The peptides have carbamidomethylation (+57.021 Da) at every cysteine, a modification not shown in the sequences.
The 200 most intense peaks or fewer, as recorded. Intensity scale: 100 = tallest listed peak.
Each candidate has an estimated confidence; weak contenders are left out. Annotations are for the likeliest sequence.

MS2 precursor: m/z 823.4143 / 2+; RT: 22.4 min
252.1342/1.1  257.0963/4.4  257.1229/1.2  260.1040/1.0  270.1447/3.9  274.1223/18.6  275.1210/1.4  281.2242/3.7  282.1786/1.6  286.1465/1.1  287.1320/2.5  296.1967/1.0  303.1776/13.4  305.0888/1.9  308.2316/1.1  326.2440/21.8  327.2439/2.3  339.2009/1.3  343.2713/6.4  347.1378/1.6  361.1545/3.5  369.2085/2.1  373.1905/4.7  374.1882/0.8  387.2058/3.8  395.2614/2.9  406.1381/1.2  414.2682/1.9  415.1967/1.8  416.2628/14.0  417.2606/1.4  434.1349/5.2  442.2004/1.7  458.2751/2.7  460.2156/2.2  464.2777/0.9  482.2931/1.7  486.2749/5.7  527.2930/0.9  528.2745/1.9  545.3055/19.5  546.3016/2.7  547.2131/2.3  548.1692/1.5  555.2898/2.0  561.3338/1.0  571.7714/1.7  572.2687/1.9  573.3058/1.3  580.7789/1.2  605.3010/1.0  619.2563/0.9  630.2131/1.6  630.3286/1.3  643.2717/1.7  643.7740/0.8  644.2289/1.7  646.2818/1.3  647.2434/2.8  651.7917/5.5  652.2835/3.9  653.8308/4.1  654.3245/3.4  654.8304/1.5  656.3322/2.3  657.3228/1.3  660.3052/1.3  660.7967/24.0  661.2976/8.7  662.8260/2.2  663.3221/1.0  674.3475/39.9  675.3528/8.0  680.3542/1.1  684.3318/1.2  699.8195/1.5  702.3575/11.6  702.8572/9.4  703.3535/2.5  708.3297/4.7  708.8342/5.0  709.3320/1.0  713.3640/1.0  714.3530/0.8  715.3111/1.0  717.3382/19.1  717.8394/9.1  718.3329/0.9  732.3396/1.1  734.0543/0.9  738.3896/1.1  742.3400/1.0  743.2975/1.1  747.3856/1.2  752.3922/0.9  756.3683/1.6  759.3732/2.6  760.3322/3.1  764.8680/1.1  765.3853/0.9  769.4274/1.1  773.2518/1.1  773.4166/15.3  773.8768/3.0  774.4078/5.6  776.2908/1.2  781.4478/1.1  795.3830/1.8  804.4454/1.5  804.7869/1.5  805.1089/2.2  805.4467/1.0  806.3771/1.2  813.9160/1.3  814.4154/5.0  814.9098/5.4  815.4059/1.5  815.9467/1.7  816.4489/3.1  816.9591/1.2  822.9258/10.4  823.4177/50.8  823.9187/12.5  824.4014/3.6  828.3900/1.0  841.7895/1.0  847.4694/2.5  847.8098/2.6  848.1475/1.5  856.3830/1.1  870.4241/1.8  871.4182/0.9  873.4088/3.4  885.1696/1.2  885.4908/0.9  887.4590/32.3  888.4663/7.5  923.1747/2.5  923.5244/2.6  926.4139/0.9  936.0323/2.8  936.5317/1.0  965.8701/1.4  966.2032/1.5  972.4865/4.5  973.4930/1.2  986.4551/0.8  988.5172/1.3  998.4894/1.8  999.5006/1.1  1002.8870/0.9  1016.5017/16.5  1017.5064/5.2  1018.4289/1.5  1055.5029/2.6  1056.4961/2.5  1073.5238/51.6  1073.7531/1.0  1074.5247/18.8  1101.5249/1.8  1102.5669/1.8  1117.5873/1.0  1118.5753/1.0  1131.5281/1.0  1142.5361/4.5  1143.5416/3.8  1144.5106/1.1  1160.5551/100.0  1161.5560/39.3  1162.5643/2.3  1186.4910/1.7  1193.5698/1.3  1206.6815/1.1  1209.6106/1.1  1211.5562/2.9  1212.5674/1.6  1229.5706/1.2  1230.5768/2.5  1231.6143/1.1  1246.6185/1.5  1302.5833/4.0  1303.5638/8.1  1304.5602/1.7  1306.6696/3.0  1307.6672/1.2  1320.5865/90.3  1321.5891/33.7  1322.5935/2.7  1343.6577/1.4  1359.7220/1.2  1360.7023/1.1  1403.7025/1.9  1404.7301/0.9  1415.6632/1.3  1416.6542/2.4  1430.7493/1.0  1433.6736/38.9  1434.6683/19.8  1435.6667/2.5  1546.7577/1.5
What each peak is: 303.1776 -> y2; 416.2628 -> y3; 545.3055 -> y4; 674.3475 -> y5; 773.4166 -> y6; 887.4590 -> y7; 1016.5017 -> y8; 1073.5238 -> y9; 1160.5551 -> y10; 580.7789 -> y10^2; 1320.5865 -> y11; 660.7967 -> y11^2; 1433.6736 -> y12; 717.3382 -> y12^2; 1546.7577 -> y13; 773.8768 -> y13^2; 326.2440 -> b3; 486.2749 -> b4; 573.3058 -> b5; 630.3286 -> b6; 759.3732 -> b7; 873.4088 -> b8; 972.4865 -> b9; 1101.5249 -> b10; 1230.5768 -> b11; 1343.6577 -> b12; 527.2930 -> y4-H2O; 528.2745 -> y4-NH3; 656.3322 -> y5-H2O; 657.3228 -> y5-NH3; 870.4241 -> y7-NH3; 998.4894 -> y8-H2O; 1055.5029 -> y9-H2O; 1142.5361 -> y10-H2O; 571.7714 -> y10-H2O^2; 572.2687 -> y10-NH3^2; 1302.5833 -> y11-H2O; 1303.5638 -> y11-NH3; 651.7917 -> y11-H2O^2; 652.2835 -> y11-NH3^2; 1415.6632 -> y12-H2O; 1416.6542 -> y12-NH3; 708.3297 -> y12-H2O^2; 308.2316 -> b3-H2O; 856.3830 -> b8-NH3; 814.4154 -> parent-H2O^2; 823.4177 -> parent^2; 274.1223 -> int. LC; 361.1545 -> int. LCS; 387.2058 -> int. LLC; 434.1349 -> int. CSGE; 327.2439 -> b3 iso1; 661.2976 -> y11^2 iso1; 675.3528 -> y5 iso1; 708.8342 -> y12-H2O^2 iso1; 709.3320 -> y12-H2O^2 iso2; 717.8394 -> y12^2 iso1; 814.9098 -> parent-H2O^2 iso1; 815.4059 -> parent-H2O^2 iso2; 823.9187 -> parent^2 iso1; 888.4663 -> y7 iso1; 973.4930 -> b9 iso1; 999.5006 -> y8-H2O iso1; 1017.5064 -> y8 iso1; 1074.5247 -> y9 iso1; 1143.5416 -> y10-H2O iso1; 1161.5560 -> y10 iso1; 1162.5643 -> y10 iso2; 1304.5602 -> y11-NH3 iso1; 1321.5891 -> y11 iso1; 1322.5935 -> y11 iso2; 1434.6683 -> y12 iso1; 1435.6667 -> y12 iso2
Possible identities:
1) VLLCSGENVEELQR | 99%
PTMs: only the fixed ones
Chemical formula: C68H116N20O25S
Calculated mass: 1644.8141 Da
Share of listed intensity explained: 78%
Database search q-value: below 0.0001
Protein's organism: Myxococcus xanthus
Residues the ladder does not order: Q13-R14

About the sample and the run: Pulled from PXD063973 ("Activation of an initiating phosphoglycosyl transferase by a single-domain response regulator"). The sample was sourced from Myxococcus xanthus DK 1622. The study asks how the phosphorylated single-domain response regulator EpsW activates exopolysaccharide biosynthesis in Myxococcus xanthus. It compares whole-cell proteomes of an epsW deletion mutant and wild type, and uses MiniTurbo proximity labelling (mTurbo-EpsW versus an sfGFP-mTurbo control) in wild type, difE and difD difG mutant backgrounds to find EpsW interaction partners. Cells grown exponentially in 1% CTT broth; whole-cell SLS lysis, trypsin digest and DIA, or biotin labelling, streptavidin pull-down and on-bead digest with DDA; nanoLC C18, Orbitrap Exploris 480, HCD. Recorded for this sample: strain: DK1622 background; material: cells. Protease used: trypsin. The peptide ions were fragmented by HCD; the mass spectrometer was Orbitrap Exploris 480.